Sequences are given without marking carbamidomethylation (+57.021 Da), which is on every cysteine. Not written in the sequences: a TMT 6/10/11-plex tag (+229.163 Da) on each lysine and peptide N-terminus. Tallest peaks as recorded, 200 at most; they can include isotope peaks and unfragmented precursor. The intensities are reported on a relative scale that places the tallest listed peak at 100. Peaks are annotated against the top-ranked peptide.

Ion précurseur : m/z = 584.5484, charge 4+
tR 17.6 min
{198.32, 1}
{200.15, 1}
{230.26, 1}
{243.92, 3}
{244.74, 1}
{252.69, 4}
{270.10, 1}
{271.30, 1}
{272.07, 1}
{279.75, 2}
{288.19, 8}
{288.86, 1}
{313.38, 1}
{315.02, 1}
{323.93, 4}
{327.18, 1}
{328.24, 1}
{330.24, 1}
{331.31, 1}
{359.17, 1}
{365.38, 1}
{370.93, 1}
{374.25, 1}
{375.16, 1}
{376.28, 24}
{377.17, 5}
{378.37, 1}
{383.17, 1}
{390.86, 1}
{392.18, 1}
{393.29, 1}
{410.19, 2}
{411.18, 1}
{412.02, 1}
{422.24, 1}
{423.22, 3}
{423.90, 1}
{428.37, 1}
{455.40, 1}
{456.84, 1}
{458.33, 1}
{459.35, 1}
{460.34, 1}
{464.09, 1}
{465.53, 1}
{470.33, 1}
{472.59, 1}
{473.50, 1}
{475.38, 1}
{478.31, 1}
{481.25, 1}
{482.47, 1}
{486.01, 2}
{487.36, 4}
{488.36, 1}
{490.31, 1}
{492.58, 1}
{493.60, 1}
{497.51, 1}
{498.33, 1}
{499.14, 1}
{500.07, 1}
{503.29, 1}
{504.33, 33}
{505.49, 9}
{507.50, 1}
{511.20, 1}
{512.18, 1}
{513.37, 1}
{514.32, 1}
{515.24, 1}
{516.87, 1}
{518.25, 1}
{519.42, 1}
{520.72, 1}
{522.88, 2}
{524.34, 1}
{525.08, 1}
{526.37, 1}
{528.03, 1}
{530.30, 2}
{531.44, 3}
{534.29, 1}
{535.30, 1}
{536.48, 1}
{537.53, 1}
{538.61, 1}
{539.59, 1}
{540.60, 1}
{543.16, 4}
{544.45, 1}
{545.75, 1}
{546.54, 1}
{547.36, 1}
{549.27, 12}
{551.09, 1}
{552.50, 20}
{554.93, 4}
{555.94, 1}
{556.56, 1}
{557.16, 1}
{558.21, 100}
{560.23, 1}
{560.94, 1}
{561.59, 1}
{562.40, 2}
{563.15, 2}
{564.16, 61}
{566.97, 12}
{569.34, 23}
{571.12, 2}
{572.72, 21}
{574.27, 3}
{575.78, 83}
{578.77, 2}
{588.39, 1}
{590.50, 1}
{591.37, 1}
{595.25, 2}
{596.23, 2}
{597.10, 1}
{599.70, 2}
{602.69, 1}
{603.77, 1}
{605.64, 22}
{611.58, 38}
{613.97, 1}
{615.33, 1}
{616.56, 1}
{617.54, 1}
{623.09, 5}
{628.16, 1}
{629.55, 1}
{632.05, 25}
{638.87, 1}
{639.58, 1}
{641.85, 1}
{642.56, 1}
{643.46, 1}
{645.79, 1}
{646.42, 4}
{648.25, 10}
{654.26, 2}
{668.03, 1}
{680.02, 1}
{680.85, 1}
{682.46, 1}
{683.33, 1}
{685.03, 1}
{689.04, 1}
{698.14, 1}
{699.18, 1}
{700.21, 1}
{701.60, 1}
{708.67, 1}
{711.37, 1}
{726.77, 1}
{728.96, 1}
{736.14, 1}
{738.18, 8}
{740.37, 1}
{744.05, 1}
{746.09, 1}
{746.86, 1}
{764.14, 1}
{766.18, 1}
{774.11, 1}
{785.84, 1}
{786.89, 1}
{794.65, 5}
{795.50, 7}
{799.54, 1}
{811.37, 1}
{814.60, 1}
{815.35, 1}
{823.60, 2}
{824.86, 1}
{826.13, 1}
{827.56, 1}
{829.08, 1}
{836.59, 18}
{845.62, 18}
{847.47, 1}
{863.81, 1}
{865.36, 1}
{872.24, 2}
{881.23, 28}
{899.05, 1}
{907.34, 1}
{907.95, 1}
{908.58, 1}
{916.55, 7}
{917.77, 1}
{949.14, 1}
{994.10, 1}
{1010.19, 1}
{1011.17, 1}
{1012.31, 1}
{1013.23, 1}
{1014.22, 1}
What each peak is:
376.28	y1 +K
504.33	y2 +Q
252.69	y2++
575.78	y3 +A
288.19	y3++
323.93	y4++ +A
423.22	b5++
522.88	b7++ +QA
632.05	b9++ +SM
738.18	b11++ +PD
881.23	b14++ +NTA
916.55	b15++ +A
836.59	b13-H2O++
845.62	b13++ or b5
377.17	y1 13C
505.49	y2 13C
Likeliest peptide: ERNTDQASMPDNTAAQK
Match probability: 99%
Mods: only the fixed ones | Chemical formula: C89[13C]8H161N27[15N]2O35S | Calculated mass: 2334.1640 Da | Error: +0.2 ppm | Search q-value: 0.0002 | Neutral mass: 2334.164 Da | Stretches of unproven order: E1-D5, Q6-A7, S8-M9, P10-D11, N12-T13

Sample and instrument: Species sampled: Homo sapiens. Conditions of this sample: run type: fraction series; material: hiPSC-derived pancreatic endocrine cells and adult pancreatic islets (mixed in TMT pool); extract: basic pH reversed-phase peptide fraction. The protease used was trypsin. MS/MS on Orbitrap Fusion, fragmentation by CID. Fragment tolerance: 0.5 m/z.